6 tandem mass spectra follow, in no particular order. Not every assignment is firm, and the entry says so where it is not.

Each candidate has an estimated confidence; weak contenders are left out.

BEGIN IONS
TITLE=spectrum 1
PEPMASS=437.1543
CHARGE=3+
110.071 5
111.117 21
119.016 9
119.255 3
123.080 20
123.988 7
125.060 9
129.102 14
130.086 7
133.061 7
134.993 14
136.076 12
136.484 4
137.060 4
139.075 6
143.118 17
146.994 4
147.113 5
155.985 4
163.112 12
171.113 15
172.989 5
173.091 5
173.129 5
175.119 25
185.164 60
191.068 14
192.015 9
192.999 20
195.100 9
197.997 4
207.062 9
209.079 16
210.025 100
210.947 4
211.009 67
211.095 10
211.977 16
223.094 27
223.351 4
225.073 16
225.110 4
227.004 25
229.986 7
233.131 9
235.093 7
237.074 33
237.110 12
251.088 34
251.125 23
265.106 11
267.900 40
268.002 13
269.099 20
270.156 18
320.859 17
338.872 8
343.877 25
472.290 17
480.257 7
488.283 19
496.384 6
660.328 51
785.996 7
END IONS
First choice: unassigned

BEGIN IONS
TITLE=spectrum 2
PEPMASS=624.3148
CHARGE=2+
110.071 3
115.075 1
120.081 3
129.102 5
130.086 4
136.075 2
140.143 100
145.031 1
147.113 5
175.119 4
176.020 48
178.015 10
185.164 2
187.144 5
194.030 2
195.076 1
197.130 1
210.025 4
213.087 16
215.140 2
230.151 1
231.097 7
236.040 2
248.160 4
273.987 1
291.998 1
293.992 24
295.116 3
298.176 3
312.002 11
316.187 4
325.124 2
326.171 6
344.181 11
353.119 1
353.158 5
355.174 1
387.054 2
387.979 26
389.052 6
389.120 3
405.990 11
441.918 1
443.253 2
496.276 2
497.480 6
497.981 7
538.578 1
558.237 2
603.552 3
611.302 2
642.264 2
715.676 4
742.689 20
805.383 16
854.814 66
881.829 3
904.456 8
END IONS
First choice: not identified

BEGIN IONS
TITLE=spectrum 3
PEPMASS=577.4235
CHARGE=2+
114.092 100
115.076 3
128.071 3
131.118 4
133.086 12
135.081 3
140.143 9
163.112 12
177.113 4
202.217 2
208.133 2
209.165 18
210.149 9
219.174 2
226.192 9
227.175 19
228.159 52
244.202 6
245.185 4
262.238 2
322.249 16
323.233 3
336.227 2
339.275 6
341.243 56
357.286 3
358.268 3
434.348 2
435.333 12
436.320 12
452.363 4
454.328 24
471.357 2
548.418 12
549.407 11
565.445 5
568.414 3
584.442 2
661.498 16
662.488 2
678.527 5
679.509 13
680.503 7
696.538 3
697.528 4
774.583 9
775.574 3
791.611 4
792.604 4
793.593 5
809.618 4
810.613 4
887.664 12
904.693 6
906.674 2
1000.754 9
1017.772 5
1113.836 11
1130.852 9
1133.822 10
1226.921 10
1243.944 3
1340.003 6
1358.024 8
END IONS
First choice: no confident match

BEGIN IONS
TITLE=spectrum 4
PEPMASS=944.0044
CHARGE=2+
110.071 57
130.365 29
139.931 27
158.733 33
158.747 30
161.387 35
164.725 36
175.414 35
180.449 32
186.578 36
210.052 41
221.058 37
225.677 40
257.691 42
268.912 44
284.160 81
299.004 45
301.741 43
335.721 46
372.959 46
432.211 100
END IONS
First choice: not identified

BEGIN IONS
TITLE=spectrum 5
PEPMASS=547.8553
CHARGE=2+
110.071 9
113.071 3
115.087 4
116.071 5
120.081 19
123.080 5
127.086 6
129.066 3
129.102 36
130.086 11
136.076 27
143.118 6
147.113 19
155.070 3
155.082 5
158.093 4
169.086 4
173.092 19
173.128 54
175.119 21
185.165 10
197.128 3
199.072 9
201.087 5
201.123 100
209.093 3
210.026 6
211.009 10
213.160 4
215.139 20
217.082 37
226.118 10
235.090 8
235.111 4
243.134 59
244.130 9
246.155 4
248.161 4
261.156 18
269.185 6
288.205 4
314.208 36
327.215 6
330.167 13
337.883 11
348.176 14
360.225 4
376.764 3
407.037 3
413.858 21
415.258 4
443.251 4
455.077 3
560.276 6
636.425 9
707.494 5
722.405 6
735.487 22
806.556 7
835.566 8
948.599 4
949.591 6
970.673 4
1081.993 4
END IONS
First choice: GLRPIVVVNK
Assignment confidence: 80%
Fragment matches: y1 = 147.11 | y2 = 261.16 | y3 = 360.23 | b3 = 327.22 | b6 = 636.43 | b7 = 735.49 | b9 = 948.60 | y1-H2O = 129.10 | y1-NH3 = 130.09 | y2-NH3 = 244.13 | a2 = 143.12 | a7 = 707.49

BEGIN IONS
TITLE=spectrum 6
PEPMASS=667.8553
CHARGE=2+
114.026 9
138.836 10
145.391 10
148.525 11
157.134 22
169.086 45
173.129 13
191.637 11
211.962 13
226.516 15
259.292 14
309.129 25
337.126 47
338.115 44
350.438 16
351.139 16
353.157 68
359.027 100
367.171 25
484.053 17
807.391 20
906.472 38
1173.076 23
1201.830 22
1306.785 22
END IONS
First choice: VTVEVSPYDLGR
Assignment confidence: 55%
Fragment matches: y7 = 807.39 | y8 = 906.47 | a2 = 173.13

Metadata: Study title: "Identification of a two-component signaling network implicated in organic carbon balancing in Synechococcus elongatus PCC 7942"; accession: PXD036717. The sample derives from Synechococcus elongatus PCC 7942 = FACHB-805. Enzyme used for proteolysis: trypsin. The data come from Q Exactive. The peak lists were processed by MaxQuant, which moves fragments of known charge to their 1+ m/z.